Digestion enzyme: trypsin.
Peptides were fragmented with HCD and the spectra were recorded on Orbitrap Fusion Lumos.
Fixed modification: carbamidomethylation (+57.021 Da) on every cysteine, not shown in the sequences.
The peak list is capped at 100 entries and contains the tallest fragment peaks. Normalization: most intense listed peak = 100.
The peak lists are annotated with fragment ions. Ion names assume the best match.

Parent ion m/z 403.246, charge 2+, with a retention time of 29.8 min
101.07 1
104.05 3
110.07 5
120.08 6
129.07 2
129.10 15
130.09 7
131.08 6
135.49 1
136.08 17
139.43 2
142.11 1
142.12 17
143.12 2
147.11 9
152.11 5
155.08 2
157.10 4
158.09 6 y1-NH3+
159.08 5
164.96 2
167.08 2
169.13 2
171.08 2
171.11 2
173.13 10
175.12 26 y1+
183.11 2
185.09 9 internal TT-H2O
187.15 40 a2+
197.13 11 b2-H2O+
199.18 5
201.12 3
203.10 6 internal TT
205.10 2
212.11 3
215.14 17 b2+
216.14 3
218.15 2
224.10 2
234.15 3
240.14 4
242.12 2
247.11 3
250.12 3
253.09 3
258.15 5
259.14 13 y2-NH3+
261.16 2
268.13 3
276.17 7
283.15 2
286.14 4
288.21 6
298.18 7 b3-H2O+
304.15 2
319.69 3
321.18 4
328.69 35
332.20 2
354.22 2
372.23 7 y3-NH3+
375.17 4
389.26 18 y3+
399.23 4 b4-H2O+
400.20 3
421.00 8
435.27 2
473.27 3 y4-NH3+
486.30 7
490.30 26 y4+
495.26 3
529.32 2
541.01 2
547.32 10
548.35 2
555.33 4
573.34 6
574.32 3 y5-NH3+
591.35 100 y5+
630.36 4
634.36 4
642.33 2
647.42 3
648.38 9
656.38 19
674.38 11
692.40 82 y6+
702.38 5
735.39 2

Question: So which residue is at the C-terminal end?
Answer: It is arginine (R).

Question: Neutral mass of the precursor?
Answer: M = (m/z − 1.00728) × 2 = 804.477 Da.

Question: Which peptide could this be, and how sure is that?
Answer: ITTTLTR
Estimated confidence: 0.99

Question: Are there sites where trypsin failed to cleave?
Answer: No.

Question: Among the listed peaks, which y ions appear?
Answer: y1, y3, y4, y5 and y6.